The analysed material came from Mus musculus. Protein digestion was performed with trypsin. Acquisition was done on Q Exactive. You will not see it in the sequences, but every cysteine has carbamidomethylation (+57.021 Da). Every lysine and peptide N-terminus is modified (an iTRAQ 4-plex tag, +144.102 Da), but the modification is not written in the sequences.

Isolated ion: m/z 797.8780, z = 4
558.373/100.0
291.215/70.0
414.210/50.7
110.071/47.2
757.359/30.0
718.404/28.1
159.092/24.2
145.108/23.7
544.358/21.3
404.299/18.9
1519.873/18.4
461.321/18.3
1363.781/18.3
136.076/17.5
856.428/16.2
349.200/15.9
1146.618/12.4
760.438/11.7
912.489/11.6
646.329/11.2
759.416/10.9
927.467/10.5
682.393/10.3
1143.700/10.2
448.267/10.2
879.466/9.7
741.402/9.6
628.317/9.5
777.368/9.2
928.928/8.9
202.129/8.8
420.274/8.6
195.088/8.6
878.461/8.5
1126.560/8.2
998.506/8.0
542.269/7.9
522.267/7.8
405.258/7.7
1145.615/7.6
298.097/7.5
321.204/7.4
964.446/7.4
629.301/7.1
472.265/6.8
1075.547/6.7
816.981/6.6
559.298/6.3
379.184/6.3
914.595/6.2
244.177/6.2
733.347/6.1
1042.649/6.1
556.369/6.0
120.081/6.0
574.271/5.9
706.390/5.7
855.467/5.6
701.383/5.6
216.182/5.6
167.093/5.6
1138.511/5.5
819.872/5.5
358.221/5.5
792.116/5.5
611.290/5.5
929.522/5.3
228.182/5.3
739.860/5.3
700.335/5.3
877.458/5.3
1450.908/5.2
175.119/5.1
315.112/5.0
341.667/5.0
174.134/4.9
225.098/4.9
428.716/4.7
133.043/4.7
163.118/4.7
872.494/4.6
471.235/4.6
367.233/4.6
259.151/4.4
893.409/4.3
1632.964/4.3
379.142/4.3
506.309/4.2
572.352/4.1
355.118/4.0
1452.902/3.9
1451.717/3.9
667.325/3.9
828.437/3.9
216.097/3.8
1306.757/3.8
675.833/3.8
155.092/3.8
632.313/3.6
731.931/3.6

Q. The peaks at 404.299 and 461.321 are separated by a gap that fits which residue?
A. A difference of 57.022 is observed; it matches glycine (G), residue mass 57.021.

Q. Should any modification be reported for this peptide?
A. Yes, it carries deamidation on N3.

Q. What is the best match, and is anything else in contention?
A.
1. GPN[Deamidated]GASAGVAAQHSQCFAAWYGHCPGLK [0.98]

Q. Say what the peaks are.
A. imm H (110.071), imm F (120.081), imm C(cam) (133.043), imm Y (136.076), tag ion (145.108), imm W (159.092), GH-CO internal (167.093), a1 (174.134), GH internal (195.088), b1 (202.129), SQ internal (216.097), HS internal (225.098), y1 (291.215), HC internal (298.097), CPG internal (315.112), GHC internal (355.118), CFA internal (379.142), y2 (404.299), b3 (414.210), y3 (461.321), b4 (471.235), b5 (542.269), y4 (558.373), b6-H2O (611.290), b6 (629.301), b13²⁺ (632.313), b14²⁺ (675.833), b7 (700.335), y5-NH3 (701.383), y5 (718.404), b15²⁺ (739.860), b8 (757.359), b16²⁺ (819.872), a9 (828.437), y6 (855.467), b9 (856.428), b17²⁺ (893.409), y7 (912.489), b10 (927.467), b18²⁺ (928.928), b19²⁺ (964.446), b11 (998.506), y8 (1075.547), b12 (1126.560)

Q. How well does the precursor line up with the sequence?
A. The m/z should be 797.8813 in theory, so the error is -4.1 ppm.

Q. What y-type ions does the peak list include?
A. y1, y2, y3, y4, y5, y6, y7 and y8.

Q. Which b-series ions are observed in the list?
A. b1, b3, b4, b5, b6, b7, b8, b9, b10, b11, b12, b13, b14, b15, b16, b17, b18 and b19.